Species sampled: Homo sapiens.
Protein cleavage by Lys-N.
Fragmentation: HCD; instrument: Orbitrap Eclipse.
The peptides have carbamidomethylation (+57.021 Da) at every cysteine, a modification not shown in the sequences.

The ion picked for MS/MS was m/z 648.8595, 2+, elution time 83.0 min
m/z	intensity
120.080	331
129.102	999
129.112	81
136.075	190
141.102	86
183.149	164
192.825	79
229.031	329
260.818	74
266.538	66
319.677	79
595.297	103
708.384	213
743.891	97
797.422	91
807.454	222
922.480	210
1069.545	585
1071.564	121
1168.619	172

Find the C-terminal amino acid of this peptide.
F, that is, phenylalanine.

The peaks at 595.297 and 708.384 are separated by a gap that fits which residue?
The peaks are 113.087 apart, matching leucine or isoleucine (L/I) with residue mass 113.084.

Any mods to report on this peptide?
No modifications to list.

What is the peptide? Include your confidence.
KVFDVIIRCF
Estimated probability: 99%
Lower-ranked matches: -

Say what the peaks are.
y4 (595.297); y5 (708.384); y6 (807.454); y7 (922.480); y8 (1069.545); y9 (1168.619); immonium F (120.080); immonium R (129.112)

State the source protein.
Histidine--tRNA ligase, cytoplasmic (HARS1, P12081), residues 75 to 84.

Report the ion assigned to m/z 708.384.
For m/z 708.384, the assignment is y5: the last 5 residues (IIRCF), charge 1+.